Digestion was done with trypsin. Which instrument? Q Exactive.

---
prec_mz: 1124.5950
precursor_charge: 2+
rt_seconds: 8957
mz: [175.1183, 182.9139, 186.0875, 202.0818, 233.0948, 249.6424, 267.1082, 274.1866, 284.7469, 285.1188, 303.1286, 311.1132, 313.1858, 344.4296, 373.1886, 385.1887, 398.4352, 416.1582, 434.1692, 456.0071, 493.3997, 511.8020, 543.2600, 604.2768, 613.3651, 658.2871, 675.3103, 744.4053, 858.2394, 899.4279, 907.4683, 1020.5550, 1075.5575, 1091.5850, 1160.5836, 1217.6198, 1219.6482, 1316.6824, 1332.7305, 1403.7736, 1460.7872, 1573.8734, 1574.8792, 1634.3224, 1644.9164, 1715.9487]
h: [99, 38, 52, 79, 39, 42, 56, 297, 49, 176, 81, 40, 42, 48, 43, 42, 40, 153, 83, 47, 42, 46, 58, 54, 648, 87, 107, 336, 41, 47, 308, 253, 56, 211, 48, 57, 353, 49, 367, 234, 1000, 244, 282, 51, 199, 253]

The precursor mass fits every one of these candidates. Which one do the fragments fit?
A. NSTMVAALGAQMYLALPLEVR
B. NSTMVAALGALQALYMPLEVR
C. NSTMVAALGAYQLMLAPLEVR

B = NSTMVAALGALQALYMPLEVR.

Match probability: 0.99
Explained peaks:
m/z 175.1183: y1
m/z 202.0818: b2
m/z 233.0948: TM internal
m/z 274.1866: y2
m/z 285.1188: b3-H2O
m/z 303.1286: b3
m/z 313.1858: ALQ internal
m/z 373.1886: MVAA internal
m/z 416.1582: b4-H2O
m/z 434.1692: b4
m/z 604.2768: b6
m/z 613.3651: y5
m/z 658.2871: b7-NH3
m/z 675.3103: b7
m/z 744.4053: y6
m/z 899.4279: b10-NH3
m/z 907.4683: y7
m/z 1020.5550: y8
m/z 1091.5850: y9
m/z 1219.6482: y10
m/z 1332.7305: y11
m/z 1403.7736: y12
m/z 1460.7872: y13
m/z 1573.8734: y14
m/z 1574.8792: y14 isotope
m/z 1644.9164: y15
m/z 1715.9487: y16